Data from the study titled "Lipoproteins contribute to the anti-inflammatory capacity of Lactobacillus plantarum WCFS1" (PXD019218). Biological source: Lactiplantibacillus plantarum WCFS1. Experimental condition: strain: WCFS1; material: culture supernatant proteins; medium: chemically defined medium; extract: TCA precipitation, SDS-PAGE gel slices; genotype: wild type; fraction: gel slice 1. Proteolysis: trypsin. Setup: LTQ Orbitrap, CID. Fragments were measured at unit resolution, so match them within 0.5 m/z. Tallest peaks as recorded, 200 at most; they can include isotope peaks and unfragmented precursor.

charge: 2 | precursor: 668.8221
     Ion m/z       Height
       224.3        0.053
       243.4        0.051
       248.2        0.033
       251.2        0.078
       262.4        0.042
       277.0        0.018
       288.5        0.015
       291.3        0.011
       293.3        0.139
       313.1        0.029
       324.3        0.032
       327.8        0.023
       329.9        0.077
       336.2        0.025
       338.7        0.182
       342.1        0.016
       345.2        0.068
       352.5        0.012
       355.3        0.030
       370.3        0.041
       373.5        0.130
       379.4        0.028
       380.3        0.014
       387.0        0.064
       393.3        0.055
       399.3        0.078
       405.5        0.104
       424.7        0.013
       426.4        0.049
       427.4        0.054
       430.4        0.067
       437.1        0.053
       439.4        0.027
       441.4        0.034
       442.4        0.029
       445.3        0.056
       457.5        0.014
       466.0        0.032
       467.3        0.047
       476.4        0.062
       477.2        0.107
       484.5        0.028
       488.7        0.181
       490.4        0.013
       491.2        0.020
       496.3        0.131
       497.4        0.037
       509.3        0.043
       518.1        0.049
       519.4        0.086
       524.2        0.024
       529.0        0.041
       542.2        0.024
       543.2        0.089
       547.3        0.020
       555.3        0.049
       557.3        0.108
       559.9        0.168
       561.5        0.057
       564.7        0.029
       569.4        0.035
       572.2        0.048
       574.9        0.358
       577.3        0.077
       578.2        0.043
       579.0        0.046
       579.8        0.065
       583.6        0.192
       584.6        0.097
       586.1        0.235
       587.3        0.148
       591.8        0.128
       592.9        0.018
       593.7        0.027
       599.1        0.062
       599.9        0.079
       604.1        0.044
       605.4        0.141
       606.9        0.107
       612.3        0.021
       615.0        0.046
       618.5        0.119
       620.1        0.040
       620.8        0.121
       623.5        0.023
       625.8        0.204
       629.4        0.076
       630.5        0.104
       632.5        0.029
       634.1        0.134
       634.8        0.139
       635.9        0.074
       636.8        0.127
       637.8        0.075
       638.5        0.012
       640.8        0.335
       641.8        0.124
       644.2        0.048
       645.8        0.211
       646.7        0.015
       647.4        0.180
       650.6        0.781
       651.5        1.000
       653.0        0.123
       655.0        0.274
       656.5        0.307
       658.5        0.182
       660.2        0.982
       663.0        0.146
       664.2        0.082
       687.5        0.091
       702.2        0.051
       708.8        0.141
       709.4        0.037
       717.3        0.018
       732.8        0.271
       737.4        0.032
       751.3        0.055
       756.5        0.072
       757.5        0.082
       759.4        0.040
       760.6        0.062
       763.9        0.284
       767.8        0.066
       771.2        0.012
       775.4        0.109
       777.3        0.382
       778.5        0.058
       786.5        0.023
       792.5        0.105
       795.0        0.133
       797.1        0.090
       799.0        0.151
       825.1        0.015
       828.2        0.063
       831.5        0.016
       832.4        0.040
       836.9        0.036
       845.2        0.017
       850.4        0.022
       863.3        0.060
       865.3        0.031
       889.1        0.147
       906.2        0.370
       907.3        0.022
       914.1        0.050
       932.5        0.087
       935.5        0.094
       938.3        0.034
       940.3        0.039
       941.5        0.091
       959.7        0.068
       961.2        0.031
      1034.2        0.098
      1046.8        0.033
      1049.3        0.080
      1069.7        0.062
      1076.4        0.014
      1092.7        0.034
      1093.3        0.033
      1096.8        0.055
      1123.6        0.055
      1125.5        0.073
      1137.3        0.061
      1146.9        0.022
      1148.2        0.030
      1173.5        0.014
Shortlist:
1. TSNQEISTANGSK (confidence 99%)
Modifications: none; Theoretical neutral mass: 1335.6266 Da; Mass error: +2.3 ppm; Share of listed intensity explained: 11%; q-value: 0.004; Organism: Lactiplantibacillus plantarum; Precursor neutral mass: 1335.630 Da; Residues the ladder does not order: T1-S2, I6-K13
Peak identities: 559.9 b5; 574.9 y11²⁺; 655.0 b6-H2O; 777.3 y8; 906.2 y9; 907.3 y9 iso1; 1034.2 y10